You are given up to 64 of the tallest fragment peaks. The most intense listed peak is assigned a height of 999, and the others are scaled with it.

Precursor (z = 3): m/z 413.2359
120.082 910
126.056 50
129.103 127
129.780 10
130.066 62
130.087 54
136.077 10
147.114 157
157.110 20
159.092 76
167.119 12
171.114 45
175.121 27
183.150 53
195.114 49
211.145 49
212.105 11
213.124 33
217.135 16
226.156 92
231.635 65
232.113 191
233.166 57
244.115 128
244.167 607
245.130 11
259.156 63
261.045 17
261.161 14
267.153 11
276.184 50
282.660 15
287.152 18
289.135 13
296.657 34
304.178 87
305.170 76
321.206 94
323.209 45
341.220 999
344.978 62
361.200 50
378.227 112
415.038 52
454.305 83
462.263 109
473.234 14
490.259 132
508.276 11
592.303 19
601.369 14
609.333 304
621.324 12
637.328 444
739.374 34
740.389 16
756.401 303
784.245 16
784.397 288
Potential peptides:
#1 RFWFFIPPK, 99%
Error: +4.1 ppm
Intensity explained: 80%
Bond coverage: 8 of 8
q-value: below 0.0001
From protein: Fe(3+)-Zn(2+) purple acid phosphatase 12 (PAP12, Q38924)
Position in protein: 146-154
Species: Arabidopsis thaliana
Peak assignments:
y3: 341.220
imm F: 120.082
y2: 244.167
b4: 637.328
a4: 609.333
a5: 756.401
b5: 784.397
y1: 147.114
b3: 490.259
y1-H2O: 129.103
a3: 462.263
y2-H2O: 226.156
b2: 304.178
y4: 454.305
imm W: 159.092
int(FI-CO): 233.166
y1-NH3: 130.087
int(IP-CO): 183.150
y8+++: 361.200
a2: 276.184
int(IP): 211.145
int(PP): 195.114
y3-H2O: 323.209
y3++: 171.114
b2-NH3: 287.152
y5: 601.369
b3-NH3: 473.234
int(FI): 261.161
int(PP-CO): 167.119

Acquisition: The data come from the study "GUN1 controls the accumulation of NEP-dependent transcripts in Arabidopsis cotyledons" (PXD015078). Origin (species): Arabidopsis thaliana. The digesting enzyme was trypsin. The instrument used was Q Exactive.